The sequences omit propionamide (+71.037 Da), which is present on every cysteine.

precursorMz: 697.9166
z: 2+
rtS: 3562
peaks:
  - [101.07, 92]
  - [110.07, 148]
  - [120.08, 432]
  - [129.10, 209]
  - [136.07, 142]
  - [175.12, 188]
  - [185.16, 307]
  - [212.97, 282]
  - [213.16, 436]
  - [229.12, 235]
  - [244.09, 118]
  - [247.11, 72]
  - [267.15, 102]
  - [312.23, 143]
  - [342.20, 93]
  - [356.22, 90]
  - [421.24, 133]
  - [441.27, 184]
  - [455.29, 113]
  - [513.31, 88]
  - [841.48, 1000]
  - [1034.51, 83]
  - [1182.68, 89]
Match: IVVELPPSVNSKL - fairly confident
Modified residues: none
Chemical formula: C64H111N15O19
Precursor mass error: +0.4 ppm
Matched intensity: 55%
Cleavages seen: 4 of 12
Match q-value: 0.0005
Protein: Prostaglandin reductase-3 (PTGR3, Q24K16)
Protein positions: 365-377
Neutral mass: 1393.819 Da
Order not shown by the fragments: I1-V2, P6-L13
Marked peaks:
y8 841.48
y8^2+ 421.24
y11 +VEL 1182.68
b2 +IV 213.16
b3 +V 312.23
b4 +E 441.27
a2 185.16
internal VE 229.12
internal VEL 342.20

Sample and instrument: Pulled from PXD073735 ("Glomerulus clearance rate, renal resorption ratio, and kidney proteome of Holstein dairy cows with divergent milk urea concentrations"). Origin (species): Bos taurus. Sample details: strain: German Holstein; material: kidney cortex and medulla; medium: total mixed ration, 15% crude protein. Protease for the digest: trypsin. Spectra were acquired on Q Exactive HF.